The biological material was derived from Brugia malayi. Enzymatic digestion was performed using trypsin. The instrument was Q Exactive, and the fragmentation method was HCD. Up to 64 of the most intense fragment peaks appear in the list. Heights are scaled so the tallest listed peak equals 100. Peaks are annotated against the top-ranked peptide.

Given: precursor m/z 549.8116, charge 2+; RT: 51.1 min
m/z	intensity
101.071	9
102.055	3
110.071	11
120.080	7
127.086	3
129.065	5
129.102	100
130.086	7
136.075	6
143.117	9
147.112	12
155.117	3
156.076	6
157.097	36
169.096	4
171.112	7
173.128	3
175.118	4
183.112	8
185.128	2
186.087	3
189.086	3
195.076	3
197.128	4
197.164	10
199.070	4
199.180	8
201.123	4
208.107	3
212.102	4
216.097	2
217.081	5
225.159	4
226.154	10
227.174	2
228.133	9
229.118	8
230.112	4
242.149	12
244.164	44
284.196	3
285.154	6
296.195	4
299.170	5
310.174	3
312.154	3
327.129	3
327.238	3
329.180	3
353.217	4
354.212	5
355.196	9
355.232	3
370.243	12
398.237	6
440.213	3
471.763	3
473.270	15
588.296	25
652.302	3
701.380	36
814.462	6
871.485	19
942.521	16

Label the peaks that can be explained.
101.071 Imm-Q, 129.065 int(AG), 129.102 a2, 130.086 y1-NH3, 143.117 int(VA-CO), 147.112 y1, 157.097 b2, 171.112 int(VA), 189.086 int(DT-CO), 199.070 int(DT-H2O), 199.180 int(LI-CO), 201.123 int(ID-CO), 212.102 int(TQ-H2O), 217.081 int(DT), 226.154 y2-H2O, 227.174 int(LI), 228.133 b3, 229.118 int(ID), 230.112 int(TQ), 242.149 int(AGL), 244.164 y2, 284.196 int(GLI), 285.154 b4, 354.212 y3-H2O, 355.196 y3-NH3, 355.232 int(AGLI), 370.243 a5, 398.237 b5, 471.763 y9^2, 473.270 y4, 588.296 y5, 701.380 y6, 814.462 y7, 871.485 y8, 942.521 y9

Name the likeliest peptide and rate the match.
GVAGLIDTQPK
Certainty: almost certain

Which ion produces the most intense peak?
The signal at m/z 129.102 corresponds to a2, namely the first 2 residues (GV), charge 1+, minus CO.

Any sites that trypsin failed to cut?
Zero missed sites.